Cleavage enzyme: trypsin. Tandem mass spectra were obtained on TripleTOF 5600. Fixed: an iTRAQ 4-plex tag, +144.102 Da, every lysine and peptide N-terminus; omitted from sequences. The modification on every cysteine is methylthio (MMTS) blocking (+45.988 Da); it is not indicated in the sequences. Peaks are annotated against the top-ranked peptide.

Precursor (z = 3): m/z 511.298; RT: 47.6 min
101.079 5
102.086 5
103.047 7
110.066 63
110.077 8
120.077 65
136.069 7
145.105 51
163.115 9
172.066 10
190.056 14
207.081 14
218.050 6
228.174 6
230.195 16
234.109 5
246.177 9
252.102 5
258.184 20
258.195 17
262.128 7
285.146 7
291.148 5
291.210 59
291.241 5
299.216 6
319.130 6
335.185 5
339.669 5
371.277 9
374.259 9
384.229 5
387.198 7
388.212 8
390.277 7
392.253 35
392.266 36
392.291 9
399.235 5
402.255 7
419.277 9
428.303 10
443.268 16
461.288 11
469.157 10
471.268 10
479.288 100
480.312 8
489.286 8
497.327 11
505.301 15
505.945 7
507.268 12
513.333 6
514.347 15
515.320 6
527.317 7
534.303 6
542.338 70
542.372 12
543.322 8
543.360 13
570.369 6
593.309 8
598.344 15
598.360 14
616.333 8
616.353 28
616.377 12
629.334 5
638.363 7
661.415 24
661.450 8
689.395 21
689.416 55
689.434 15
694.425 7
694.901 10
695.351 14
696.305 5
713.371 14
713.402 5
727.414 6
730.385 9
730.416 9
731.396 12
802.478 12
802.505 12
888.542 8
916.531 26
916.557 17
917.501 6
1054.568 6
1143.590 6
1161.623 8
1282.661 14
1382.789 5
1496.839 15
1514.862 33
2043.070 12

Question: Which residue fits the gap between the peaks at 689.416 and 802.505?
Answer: Observed difference: 113.089. Matching residue: leucine or isoleucine (L/I). Residue mass: 113.084.

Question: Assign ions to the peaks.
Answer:
291.21 → y1
392.27 → y2
479.29 → y3
616.35 → y4
730.39 → y5
1161.62 → y9
258.20 → b1
371.28 → b2
428.30 → b3
542.34 → b4
689.42 → b5
802.51 → b6
916.53 → b7
374.26 → y2-H2O
461.29 → y3-H2O
598.34 → y4-H2O
713.37 → y5-NH3
1143.59 → y9-H2O
629.33 → y10-NH3 2+
230.20 → a1
514.35 → a4
661.42 → a5
888.54 → a7
505.30 → precursor-H2O 3+

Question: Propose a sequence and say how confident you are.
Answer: LLGNFLNHSTK 0.99

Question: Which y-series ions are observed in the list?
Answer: y1, y2, y3, y4, y5 and y9.